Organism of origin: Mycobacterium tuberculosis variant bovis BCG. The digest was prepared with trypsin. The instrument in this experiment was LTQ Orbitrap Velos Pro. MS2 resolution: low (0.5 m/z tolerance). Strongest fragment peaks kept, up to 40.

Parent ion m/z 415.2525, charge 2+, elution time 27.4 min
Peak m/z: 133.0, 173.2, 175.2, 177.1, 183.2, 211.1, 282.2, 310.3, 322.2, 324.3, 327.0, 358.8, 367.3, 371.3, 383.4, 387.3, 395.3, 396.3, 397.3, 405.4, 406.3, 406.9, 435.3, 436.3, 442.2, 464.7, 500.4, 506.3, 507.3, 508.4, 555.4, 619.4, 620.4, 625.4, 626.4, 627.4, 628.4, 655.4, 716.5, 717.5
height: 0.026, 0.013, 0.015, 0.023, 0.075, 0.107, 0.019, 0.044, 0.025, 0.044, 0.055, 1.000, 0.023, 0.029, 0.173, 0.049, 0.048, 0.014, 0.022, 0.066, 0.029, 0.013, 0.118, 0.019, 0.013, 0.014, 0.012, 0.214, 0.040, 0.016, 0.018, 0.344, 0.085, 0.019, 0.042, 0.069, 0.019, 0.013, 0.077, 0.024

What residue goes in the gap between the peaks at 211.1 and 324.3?
The gap is 113.2, which matches leucine or isoleucine (L/I), residue mass 113.1.

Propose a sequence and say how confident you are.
{"LPLAIM(ox)R": 0.99}

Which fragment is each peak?
358.8 y6 2+, 619.4 y5, 506.3 y4, 435.3 y3, 211.1 b2, 620.4 y5 isotope, 716.5 y6, 183.2 a2, 395.3 b4, 324.3 b3, 310.3 y5 2+, 507.3 y4 isotope, 322.2 y2, 717.5 y6 isotope, 367.3 a4, 436.3 y3 isotope, 175.2 y1, 396.3 b4 isotope, 655.4 b6